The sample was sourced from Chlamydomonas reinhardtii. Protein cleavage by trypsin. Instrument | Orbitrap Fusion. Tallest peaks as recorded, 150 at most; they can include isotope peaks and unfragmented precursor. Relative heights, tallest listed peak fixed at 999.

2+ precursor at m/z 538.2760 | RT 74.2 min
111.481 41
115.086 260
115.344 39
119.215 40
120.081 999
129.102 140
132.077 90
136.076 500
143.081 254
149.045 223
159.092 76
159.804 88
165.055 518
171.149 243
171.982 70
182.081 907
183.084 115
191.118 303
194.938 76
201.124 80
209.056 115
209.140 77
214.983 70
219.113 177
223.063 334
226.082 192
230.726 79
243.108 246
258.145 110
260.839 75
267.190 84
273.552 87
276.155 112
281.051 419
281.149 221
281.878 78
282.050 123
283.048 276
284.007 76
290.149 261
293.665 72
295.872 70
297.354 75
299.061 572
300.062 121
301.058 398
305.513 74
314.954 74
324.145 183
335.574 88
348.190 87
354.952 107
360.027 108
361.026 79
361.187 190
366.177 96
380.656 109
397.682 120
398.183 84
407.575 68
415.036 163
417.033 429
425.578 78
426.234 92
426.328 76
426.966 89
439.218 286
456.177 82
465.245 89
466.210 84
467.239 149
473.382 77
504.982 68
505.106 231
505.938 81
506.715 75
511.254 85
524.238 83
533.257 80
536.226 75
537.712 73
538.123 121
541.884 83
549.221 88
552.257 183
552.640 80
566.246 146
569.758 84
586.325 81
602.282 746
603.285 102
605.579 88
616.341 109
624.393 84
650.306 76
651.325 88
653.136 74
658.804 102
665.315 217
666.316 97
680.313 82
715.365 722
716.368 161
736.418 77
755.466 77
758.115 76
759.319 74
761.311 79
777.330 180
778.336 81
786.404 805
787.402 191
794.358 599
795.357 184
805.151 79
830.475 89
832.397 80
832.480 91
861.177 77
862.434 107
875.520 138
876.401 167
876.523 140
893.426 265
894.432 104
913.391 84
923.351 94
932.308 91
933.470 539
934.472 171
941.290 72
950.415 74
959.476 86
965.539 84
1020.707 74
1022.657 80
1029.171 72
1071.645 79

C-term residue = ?
K = lysine.

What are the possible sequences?
- AAFAIYYEK: very strong

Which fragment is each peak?
120.081 F immonium
786.404 y6
602.282 y4
715.365 y5
933.470 y7
136.076 Y immonium
439.218 y3
290.149 b3
115.086 a2
143.081 b2
787.402 y6 iso1
361.187 b4
934.472 y7 iso1
716.368 y5 iso1
467.239 y7(2+)
129.102 y1-H2O
276.155 y2
258.145 y2-H2O
603.285 y4 iso1
348.190 int(AIY)
511.254 int(AIYY)
456.177 int(YYE)

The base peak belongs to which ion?
At m/z 120.081: F immonium, corresponding to the immonium ion of phenylalanine.

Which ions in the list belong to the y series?
y2, y3, y4, y5, y6 and y7.

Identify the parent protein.
NAD(P)H-hydrate epimerase (CHLRE_08g378200v5, A0A2K3DHV3), residues 382 to 390.

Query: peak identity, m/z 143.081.
m/z 143.081 is identified as b2, representing the first 2 residues (AA), charge 1+.